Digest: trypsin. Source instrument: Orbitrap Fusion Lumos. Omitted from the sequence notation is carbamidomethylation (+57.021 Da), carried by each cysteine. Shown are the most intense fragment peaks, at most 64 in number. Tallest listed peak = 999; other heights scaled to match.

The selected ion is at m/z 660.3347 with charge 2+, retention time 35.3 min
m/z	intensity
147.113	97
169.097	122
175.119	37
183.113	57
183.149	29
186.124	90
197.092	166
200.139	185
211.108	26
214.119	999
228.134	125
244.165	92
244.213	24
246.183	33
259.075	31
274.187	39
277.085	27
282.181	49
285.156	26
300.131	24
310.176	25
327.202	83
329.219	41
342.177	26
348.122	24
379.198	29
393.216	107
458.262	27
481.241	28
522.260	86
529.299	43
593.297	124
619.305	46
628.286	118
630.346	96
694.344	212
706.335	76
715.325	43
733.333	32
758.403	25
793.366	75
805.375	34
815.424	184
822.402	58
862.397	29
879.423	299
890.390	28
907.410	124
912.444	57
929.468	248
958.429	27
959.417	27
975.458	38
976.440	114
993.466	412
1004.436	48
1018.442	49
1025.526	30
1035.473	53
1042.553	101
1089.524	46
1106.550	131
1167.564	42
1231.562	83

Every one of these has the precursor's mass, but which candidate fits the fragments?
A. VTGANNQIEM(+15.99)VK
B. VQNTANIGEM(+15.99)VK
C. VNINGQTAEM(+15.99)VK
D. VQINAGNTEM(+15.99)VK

C - VNINGQTAEM(+15.99)VK.

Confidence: near certain, 99%
Annotated peaks: 147.113 [y1], 186.124 [a2], 197.092 [b2-NH3], 200.139 [internal-NI-CO], 214.119 [b2], 228.134 [internal-NI], 246.183 [y2], 259.075 [internal-EM(+15.99)-H2O], 277.085 [internal-EM(+15.99)], 285.156 [internal-ING], 300.131 [internal-NGQ], 310.176 [b3-NH3], 327.202 [b3], 329.219 [y3-CH4SO], 342.177 [internal-NIN], 348.122 [internal-AEM(+15.99)], 393.216 [y3], 458.262 [y4-CH4SO], 481.241 [b5-NH3], 522.260 [y4], 529.299 [y5-CH4SO], 593.297 [y5], 630.346 [y6-CH4SO], 694.344 [y6], 758.403 [y7-CH4SO], 805.375 [y7-NH3], 815.424 [y8-CH4SO], 822.402 [y7], 862.397 [y8-NH3], 879.423 [y8], 929.468 [y9-CH4SO], 975.458 [y9-H2O], 976.440 [y9-NH3], 993.466 [y9], 1042.553 [y10-CH4SO], 1089.524 [y10-NH3], 1106.550 [y10]